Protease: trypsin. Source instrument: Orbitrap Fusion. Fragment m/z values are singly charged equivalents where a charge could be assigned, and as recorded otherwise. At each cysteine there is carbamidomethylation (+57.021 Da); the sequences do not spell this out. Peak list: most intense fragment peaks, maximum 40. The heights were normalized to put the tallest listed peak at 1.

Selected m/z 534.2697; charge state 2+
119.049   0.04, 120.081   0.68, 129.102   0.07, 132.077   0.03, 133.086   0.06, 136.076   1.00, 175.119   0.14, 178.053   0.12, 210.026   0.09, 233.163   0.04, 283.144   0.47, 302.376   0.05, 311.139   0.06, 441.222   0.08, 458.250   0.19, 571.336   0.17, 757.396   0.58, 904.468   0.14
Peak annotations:
  175.119 y1 +R
  458.250 y3 +PW
  571.336 y4 +I
  757.396 y6 +GE
  904.468 y7 +F
  311.139 b2 +YF
  441.222 y3-NH3
  283.144 a2
  120.081 imm. F
  136.076 imm. Y
Top hit: YFGEIPWR
Confidence: confident
Other possibilities: -
Modifications: none
Chemical formula: C53H70N12O12
Calculated mass: 1066.5236 Da
Intensity explained: 88%
Cleavages seen: 5 of 7
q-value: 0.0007
Precursor neutral mass: 1066.525 Da
Residues the ladder does not order: G3-E4, P6-W7